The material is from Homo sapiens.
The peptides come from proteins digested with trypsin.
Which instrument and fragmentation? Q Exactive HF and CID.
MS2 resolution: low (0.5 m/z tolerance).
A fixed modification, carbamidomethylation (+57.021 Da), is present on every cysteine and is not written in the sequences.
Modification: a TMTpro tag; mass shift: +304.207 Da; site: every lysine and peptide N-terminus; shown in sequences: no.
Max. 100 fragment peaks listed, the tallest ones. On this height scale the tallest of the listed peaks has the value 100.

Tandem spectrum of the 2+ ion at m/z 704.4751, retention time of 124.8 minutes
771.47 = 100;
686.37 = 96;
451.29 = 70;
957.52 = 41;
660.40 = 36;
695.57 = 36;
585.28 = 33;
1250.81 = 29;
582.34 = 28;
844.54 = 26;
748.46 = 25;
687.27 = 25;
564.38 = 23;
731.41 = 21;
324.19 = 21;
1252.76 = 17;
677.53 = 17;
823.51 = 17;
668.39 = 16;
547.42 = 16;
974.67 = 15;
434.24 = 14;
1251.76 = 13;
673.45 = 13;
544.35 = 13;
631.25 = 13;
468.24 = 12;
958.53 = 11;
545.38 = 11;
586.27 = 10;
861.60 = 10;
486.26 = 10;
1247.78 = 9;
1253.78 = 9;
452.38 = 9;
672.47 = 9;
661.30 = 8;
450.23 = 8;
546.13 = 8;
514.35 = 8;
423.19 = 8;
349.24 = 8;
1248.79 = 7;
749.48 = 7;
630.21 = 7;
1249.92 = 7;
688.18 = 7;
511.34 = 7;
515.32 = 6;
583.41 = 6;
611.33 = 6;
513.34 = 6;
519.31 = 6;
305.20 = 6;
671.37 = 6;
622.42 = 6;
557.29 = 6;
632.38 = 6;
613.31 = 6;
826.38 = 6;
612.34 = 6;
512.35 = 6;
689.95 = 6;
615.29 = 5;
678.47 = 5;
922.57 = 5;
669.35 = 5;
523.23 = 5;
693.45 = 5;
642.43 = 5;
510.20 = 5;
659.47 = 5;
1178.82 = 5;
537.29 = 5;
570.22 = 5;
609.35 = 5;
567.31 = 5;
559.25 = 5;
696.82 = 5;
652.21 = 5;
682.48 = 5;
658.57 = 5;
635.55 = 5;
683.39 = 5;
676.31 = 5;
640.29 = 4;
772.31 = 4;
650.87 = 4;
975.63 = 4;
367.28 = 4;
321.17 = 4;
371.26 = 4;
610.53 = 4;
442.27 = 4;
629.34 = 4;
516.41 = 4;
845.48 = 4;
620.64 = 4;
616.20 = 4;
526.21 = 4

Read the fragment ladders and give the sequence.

The 2+ precursor at m/z 704.4751 corresponds to a neutral mass of 1406.936 Da.

The y ions, taken from the C-terminus, build up from water plus a proton (19.018):
y1 451.29: +432.27 = K(+304.21)
y2 564.38: +113.09 = L/I
y3 677.53: +113.15 = L/I
y4 748.46: +70.93 = A
y5 861.60: +113.14 = L/I
y6 974.67: +113.07 = L/I
Subtract the last y ion from the whole peptide (MH+): 433.27 = E with the terminal +304.21

b series, read from the N-terminus, beginning at a proton (1.007):
b1 434.24: +433.23 = E with the terminal +304.21
b2 547.42: +113.18 = L/I
b3 660.40: +112.98 = L/I
b4 731.41: +71.01 = A
b5 844.54: +113.13 = L/I
b6 957.52: +112.98 = L/I
From the last b ion to the whole peptide (MH+ - H2O): 432.41 = K(+304.21)

The assignment is ELLALLK, and calculation gives its mass as 1406.936 Da. The mass differences alone cannot distinguish L from I.

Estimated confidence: 0.85
Assigned peaks:
451.29: y1
957.52: b6
660.40: b3
695.57: p-H2O 2+
844.54: b5
748.46: y4
564.38: y2
731.41: b4
677.53: y3
547.42: b2
974.67: y6
434.24: b1
958.53: b6 isotope
861.60: y5
452.38: y1 isotope
661.30: b3 isotope
749.48: y4 isotope
519.31: a2
678.47: y3 isotope
642.43: b3-H2O
659.47: y3-H2O
975.63: y6 isotope
845.48: b5 isotope